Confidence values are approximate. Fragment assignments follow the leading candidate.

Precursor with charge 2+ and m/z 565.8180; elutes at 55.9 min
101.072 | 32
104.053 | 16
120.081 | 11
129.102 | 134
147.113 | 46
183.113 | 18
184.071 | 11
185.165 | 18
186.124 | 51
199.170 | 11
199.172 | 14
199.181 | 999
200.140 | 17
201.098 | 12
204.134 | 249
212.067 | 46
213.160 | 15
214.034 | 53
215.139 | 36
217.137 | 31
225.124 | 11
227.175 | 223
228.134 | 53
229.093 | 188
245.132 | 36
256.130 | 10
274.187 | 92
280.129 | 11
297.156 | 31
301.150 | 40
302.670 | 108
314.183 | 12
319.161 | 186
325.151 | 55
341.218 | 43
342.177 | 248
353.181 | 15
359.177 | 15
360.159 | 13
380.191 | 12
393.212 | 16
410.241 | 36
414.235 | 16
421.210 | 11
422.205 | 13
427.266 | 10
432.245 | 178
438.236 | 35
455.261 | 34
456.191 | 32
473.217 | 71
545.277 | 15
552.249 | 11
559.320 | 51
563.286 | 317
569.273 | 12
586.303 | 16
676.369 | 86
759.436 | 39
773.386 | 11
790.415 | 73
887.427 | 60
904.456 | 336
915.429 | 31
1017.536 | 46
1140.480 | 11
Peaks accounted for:
m/z 104.053: Imm-M
m/z 129.102: y1-H2O
m/z 147.113: y1
m/z 186.124: y2-H2O
m/z 199.181: a2
m/z 200.140: IN-CO internal
m/z 201.098: NN-CO internal
m/z 204.134: y2
m/z 217.137: IM-CO internal
m/z 227.175: b2
m/z 228.134: IN internal
m/z 229.093: NN internal
m/z 245.132: IM internal
m/z 301.150: y3-H2O
m/z 319.161: y3
m/z 341.218: b3
m/z 342.177: INN internal
m/z 359.177: NIM internal
m/z 360.159: MLD internal
m/z 414.235: y4-H2O
m/z 427.266: a4
m/z 432.245: y4
m/z 438.236: b4-NH3
m/z 455.261: b4
m/z 473.217: NNIM internal
m/z 545.277: y5-H2O
m/z 563.286: y5
m/z 676.369: y6
m/z 773.386: y7-NH3
m/z 790.415: y7
m/z 887.427: y8-NH3
m/z 904.456: y8
m/z 1017.536: y9
Peptide: LINNIMLDGK
Posterior probability: 0.99
Chemical formula: C49H87N13O15S
Share of listed intensity explained: 81%
Cleavages seen: 9 of 9
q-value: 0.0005

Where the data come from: Sample details: organism: mouse gut metagenome; material: faeces. Digestion of the proteins employed trypsin. Which instrument and fragmentation? Q Exactive HF and HCD.